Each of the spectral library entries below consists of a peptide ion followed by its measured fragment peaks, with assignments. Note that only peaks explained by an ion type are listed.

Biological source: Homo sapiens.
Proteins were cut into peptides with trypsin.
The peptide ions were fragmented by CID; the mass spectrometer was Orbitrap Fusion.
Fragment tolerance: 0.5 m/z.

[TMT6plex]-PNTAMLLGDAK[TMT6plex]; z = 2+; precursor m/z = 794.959
m=376.28 i=14 [y1]
m=447.30 i=100 [y2]
m=619.39 i=31 [y4]
m=732.38 i=21 [y5]
m=744.42 i=19 [b5]
m=786.02 i=37 [parent-H2O²⁺]
m=845.56 i=21 [y6]
m=857.45 i=21 [b6]
m=970.52 i=22 [b7]
m=976.52 i=16 [y7]
m=1142.62 i=94 [b9]
m=1143.55 i=16 [b9 13C]
Posterior probability: 0.99

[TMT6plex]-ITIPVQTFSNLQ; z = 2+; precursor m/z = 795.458
m=557.33 i=84 [b3]
m=753.39 i=7 [b5]
m=786.73 i=20 [parent-H2O²⁺]
m=837.35 i=6 [y7]
m=881.55 i=7 [b6]
m=982.52 i=8 [b7]
m=1033.47 i=100 [y9]
m=1034.31 i=14 [y9 13C]
m=1247.69 i=6 [y11]
m=1330.63 i=7 [b10]
Posterior probability: 0.99

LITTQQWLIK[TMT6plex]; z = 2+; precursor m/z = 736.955
m=376.24 i=100 [y1]
m=489.28 i=61 [y2]
m=539.26 i=9 [b5-H2O]
m=602.41 i=43 [y3]
m=603.34 i=8 [y3 13C]
m=623.88 i=30 [y8²⁺]
m=685.26 i=18 [b6]
m=788.47 i=46 [y4]
m=871.49 i=19 [b7]
m=916.63 i=34 [y5]
m=966.49 i=10 [b8-H2O]
m=984.50 i=24 [b8]
m=1044.60 i=10 [y6]
m=1079.57 i=14 [b9-H2O]
m=1097.60 i=41 [b9]
Posterior probability: 0.99

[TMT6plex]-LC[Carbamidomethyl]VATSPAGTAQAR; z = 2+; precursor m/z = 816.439
m=315.23 i=18 [a1]
m=343.16 i=34 [b1]
m=503.25 i=38 [b2]
m=574.27 i=19 [a3]
m=602.32 i=44 [b3]
m=673.33 i=54 [b4]
m=756.48 i=26 [b5-H2O]
m=771.30 i=92 [y8]
m=772.37 i=12 [y8 13C]
m=774.35 i=51 [b5]
m=807.49 i=47 [parent-H2O²⁺]
m=843.27 i=27 [b6-H2O]
m=858.36 i=49 [y9]
m=861.42 i=49 [b6]
m=959.42 i=52 [y10]
m=960.28 i=12 [y10 13C]
m=1029.47 i=19 [b8]
m=1030.45 i=98 [y11]
m=1129.51 i=50 [y12]
m=1187.61 i=17 [b10]
m=1258.54 i=12 [b11]
m=1289.54 i=100 [y13]
m=1457.62 i=13 [b13]
Posterior probability: 0.99